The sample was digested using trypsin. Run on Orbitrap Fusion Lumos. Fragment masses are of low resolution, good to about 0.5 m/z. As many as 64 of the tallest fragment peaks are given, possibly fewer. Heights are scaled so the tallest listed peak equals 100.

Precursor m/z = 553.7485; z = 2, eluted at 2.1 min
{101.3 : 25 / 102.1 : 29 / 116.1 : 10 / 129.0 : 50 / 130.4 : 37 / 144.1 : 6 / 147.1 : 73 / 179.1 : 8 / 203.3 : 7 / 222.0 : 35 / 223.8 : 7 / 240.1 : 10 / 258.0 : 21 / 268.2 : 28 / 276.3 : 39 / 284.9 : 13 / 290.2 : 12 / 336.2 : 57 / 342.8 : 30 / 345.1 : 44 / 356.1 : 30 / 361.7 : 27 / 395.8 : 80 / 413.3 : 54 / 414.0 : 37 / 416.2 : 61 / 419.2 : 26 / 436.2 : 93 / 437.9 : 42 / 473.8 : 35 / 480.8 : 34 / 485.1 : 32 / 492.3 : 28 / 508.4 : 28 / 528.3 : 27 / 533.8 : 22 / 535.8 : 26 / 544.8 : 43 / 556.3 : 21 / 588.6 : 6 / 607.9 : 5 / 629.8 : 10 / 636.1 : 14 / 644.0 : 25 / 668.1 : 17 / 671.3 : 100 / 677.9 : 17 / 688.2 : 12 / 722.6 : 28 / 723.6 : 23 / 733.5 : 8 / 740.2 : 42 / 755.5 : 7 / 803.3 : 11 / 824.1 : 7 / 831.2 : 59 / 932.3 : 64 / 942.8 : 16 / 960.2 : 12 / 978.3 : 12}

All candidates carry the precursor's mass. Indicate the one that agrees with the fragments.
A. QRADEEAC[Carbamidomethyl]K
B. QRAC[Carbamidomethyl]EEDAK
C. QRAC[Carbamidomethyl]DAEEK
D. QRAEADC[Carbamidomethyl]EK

The answer is D. Ion types: b and y; matched: 7 for A, 6 for B, 9 for C and 14 for D.

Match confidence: high, 99%
Marked peaks: b6 671.3; y3 436.2; y1 147.1; b7^2+ 416.2; b7 831.2; b6^2+ 336.2; y1-H2O 129.0; precursor-H2O^2+ 544.8; y2 or y4^2+ 276.3; b8^2+ or y8-H2O^2+ 480.8; b4 485.1; b3 356.1; b2-NH3 268.2; y3-NH3 419.2; b5 556.3; y8 978.3; a7 803.3; y6-H2O 733.5